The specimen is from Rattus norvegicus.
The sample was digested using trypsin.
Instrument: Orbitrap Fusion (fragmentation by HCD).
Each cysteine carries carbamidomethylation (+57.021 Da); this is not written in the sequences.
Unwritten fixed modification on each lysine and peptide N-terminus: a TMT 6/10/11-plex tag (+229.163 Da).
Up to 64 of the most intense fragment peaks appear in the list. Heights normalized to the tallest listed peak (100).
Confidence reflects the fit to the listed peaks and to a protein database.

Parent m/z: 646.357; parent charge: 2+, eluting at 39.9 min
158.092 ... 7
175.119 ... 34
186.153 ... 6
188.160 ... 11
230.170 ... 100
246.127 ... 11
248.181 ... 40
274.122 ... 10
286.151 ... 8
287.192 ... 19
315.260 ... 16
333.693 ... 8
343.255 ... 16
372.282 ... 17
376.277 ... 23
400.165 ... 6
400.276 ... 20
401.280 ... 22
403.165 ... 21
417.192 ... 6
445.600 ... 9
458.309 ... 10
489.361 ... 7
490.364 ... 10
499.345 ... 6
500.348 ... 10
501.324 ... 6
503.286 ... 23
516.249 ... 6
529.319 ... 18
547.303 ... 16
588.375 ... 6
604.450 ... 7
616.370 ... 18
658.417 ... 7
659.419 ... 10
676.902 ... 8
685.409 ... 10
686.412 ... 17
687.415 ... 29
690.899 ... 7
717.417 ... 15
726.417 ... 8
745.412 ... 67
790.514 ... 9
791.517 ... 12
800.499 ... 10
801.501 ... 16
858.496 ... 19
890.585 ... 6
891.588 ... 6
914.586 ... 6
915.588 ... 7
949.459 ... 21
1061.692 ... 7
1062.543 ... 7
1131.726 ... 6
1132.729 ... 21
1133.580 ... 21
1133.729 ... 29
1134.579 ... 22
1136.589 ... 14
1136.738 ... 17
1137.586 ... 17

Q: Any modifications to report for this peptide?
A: No.

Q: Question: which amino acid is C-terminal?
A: Arginine (R).

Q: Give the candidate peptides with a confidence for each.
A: ICLEIMQR
Assignment confidence: very strong, 99%
Other candidates: -

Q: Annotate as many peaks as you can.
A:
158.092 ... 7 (y1-17)
175.119 ... 34 (y1)
186.153 ... 6 (n/a)
188.160 ... 11 (n/a)
230.170 ... 100 (tag ion)
246.127 ... 11 (n/a)
248.181 ... 40 (n/a)
274.122 ... 10 (n/a)
286.151 ... 8 (y2-17)
287.192 ... 19 (n/a)
315.260 ... 16 (a1)
333.693 ... 8 (n/a)
343.255 ... 16 (b1)
372.282 ... 17 (n/a)
376.277 ... 23 (n/a)
400.165 ... 6 (n/a)
400.276 ... 20 (n/a)
401.280 ... 22 (n/a)
403.165 ... 21 (internal CLE)
417.192 ... 6 (y3-17)
445.600 ... 9 (n/a)
458.309 ... 10 (n/a)
489.361 ... 7 (n/a)
490.364 ... 10 (n/a)
499.345 ... 6 (n/a)
500.348 ... 10 (n/a)
501.324 ... 6 (n/a)
503.286 ... 23 (b2)
516.249 ... 6 (internal CLEI)
529.319 ... 18 (n/a)
547.303 ... 16 (y4)
588.375 ... 6 (a3)
604.450 ... 7 (n/a)
616.370 ... 18 (b3)
658.417 ... 7 (n/a)
659.419 ... 10 (n/a)
676.902 ... 8 (n/a)
685.409 ... 10 (n/a)
686.412 ... 17 (n/a)
687.415 ... 29 (n/a)
690.899 ... 7 (n/a)
717.417 ... 15 (a4)
726.417 ... 8 (n/a)
745.412 ... 67 (b4)
790.514 ... 9 (n/a)
791.517 ... 12 (n/a)
800.499 ... 10 (n/a)
801.501 ... 16 (n/a)
858.496 ... 19 (b5)
890.585 ... 6 (n/a)
891.588 ... 6 (n/a)
914.586 ... 6 (n/a)
915.588 ... 7 (n/a)
949.459 ... 21 (y7)
1061.692 ... 7 (n/a)
1062.543 ... 7 (n/a)
1131.726 ... 6 (n/a)
1132.729 ... 21 (n/a)
1133.580 ... 21 (n/a)
1133.729 ... 29 (n/a)
1134.579 ... 22 (n/a)
1136.589 ... 14 (n/a)
1136.738 ... 17 (n/a)
1137.586 ... 17 (n/a)

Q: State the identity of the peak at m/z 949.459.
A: m/z 949.459 is identified as y7, representing the last 7 residues (CLEIMQR), charge 1+.